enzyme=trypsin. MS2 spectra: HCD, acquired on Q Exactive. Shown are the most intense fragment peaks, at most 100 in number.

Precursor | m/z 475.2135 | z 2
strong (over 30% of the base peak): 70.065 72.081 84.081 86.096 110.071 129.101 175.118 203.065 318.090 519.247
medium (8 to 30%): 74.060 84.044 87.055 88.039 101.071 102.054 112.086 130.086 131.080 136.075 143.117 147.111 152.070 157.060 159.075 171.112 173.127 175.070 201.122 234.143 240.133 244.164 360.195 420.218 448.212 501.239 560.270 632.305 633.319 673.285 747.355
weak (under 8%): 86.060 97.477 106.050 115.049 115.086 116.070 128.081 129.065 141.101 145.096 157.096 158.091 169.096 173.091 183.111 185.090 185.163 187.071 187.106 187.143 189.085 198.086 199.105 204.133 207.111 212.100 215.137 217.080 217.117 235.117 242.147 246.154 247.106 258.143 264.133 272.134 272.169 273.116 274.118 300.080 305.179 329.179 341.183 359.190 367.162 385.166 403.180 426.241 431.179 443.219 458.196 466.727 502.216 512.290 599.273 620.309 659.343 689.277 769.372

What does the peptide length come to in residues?
It contains 9 residues.

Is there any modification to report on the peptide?
No, there is none to report.

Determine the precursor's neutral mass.
The expression (m/z − 1.00728) × 2 evaluates to 948.412 Da.

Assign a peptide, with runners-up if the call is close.
SDDIASADR [98%]

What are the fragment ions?
imm(L/I) 86.10, imm(D) 88.04, imm(R-NH3) 112.09, y1-NH3+ 158.09, a2+ 175.07, y1+ 175.12, b2+ 203.07, y2-H2O+ 272.13, y2-NH3+ 273.12, b3-H2O+ 300.08, b3+ 318.09, a4+ 403.18, b4+ 431.18, y4+ 448.21, y5-H2O+ 501.24, b5+ 502.22, y5+ 519.25, y7+ 747.36